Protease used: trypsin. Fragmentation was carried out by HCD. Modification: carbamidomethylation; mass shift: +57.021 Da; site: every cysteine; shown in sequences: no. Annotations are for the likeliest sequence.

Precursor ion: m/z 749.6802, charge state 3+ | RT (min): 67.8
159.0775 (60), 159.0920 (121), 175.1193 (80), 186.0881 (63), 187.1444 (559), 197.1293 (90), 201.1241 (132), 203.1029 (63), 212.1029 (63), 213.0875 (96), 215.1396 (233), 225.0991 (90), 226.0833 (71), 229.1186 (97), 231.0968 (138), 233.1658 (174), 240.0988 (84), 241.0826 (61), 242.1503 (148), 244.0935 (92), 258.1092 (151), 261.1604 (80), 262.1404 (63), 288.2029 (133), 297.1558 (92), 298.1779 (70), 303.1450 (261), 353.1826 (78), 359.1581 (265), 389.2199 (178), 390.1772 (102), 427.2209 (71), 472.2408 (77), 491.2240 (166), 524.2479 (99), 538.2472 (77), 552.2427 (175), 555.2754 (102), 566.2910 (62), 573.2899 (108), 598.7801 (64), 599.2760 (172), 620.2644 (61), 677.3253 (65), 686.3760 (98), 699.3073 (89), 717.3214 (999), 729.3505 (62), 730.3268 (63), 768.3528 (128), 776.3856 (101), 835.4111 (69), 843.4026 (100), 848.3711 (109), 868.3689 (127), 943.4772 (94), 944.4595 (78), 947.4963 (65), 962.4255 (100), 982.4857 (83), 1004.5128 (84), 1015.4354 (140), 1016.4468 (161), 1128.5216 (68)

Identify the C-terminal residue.
Phenylalanine, symbol F.

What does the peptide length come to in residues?
The peptide has 19 residues.

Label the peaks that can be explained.
303.1450 is y2; 390.1772 is y3; 491.2240 is y4; 620.2644 is y5; 717.3214 is y6; 359.1581 is y6^2+; 848.3711 is y7; 215.1396 is b2; 573.2899 is b5; 686.3760 is b6; 943.4772 is b8; 699.3073 is y6-18; 197.1293 is b2-18; 298.1779 is b3-18; 427.2209 is b4-18; 555.2754 is b5-18; 187.1444 is a2; 201.1241 is internal EV-28; 203.1029 is internal TE-28; 213.0875 is internal TE-18; 225.0991 is internal SH; 226.0833 is internal EN-18; 229.1186 is internal EV; 231.0968 is internal TE; 240.0988 is internal EQ-18; 242.1503 is internal QI; 244.0935 is internal EN; 258.1092 is internal EQ; 472.2408 is internal ITEQ; 552.2427 is internal PETSH

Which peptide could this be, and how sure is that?
TITEQIQEVENNMPETSHF (confident)

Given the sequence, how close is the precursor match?
Expected m/z 749.6793; deviation +1.2 ppm.

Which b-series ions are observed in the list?
b2, b5, b6 and b8.